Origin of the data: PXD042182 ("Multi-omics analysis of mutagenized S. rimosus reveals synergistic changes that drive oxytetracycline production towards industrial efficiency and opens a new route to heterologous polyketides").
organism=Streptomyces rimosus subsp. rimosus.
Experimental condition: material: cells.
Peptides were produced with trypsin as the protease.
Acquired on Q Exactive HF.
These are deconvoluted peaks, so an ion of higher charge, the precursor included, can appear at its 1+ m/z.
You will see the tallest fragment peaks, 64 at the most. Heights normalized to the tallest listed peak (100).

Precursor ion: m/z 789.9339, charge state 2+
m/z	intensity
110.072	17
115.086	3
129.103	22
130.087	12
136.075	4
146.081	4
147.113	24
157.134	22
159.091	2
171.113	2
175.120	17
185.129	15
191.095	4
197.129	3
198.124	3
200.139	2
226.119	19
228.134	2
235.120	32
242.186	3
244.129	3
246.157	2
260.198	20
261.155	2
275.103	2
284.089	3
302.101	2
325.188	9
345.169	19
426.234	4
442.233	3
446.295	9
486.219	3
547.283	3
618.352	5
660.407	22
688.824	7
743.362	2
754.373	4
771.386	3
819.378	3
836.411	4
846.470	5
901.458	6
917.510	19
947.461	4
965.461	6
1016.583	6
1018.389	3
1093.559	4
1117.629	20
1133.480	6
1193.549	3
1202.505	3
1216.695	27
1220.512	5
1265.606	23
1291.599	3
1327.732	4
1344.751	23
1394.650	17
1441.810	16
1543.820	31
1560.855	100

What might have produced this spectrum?
HPQVTVAADTGTLIR
Posterior probability: 0.99
Other candidates: -

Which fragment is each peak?
  110.072 immonium H
  175.120 y1
  235.120 b2
  325.188 int(PQV)
  345.169 b3-H2O
  426.234 int(PQVT)
  660.407 y6
  846.470 y8
  901.458 b9-H2O
  917.510 y9
  1016.583 y10
  1117.629 y11
  1216.695 y12
  1327.732 y13-NH3
  1344.751 y13
  1441.810 y14

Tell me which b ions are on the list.
b2.

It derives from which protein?
Valine dehydrogenase (vdh5, A0ABY3Z313), residues 230 to 244.